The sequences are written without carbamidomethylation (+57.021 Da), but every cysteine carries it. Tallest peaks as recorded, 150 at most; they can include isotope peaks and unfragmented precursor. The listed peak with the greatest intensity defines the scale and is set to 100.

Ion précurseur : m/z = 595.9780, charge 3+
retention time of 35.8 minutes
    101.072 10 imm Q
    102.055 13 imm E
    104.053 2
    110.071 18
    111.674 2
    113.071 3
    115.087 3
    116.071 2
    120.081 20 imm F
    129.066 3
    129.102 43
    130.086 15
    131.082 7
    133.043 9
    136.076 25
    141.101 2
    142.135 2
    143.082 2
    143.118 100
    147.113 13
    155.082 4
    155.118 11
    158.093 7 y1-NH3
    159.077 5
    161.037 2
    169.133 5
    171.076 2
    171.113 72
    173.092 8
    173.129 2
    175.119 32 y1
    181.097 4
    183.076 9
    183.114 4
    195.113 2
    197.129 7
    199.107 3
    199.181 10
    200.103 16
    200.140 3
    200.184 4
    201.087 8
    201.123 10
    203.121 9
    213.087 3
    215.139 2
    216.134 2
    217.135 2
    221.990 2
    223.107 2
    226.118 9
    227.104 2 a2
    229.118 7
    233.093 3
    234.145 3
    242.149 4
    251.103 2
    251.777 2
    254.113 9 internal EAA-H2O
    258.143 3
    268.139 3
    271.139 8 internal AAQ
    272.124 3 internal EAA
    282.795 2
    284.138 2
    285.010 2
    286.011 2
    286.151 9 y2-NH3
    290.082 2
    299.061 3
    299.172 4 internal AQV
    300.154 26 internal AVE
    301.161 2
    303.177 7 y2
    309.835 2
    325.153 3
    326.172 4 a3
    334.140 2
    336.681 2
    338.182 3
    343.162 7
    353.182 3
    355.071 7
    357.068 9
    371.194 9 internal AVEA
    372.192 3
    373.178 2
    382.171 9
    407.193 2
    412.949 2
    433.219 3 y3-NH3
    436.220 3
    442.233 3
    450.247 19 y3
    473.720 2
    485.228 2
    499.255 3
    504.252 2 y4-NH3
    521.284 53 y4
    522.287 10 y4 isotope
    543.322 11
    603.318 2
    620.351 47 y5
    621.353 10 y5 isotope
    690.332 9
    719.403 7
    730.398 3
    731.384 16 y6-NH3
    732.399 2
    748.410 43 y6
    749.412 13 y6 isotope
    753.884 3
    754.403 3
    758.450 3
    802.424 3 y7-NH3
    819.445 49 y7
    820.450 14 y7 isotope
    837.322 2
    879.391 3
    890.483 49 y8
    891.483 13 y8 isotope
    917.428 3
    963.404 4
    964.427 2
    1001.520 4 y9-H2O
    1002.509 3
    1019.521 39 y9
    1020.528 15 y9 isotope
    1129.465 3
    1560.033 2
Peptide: [Acetyl]-PDVDKAVEAAQVAFQR (fairly high)
Formula: C78H124N22O26
Intensity explained: 46%
Cleavages seen: 9 of 15
Protein match: Retinaldehyde dehydrogenase 3 (ALDH1A3, P47895)
Residues: 69-84
Protein's organism: Homo sapiens
Measured neutral mass: 1784.912 Da
Stretches of unproven order: P1-V7

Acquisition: The analysed material came from Homo sapiens. Sample details: strain: HUVEC (primary human umbilical vein endothelial cells); material: endothelial cells; treatment: interleukin 1-beta; extract: cytoplasmic fraction; method: Q Exactive, data-dependent acquisition, label-free. enzyme=trypsin. These are HCD spectra.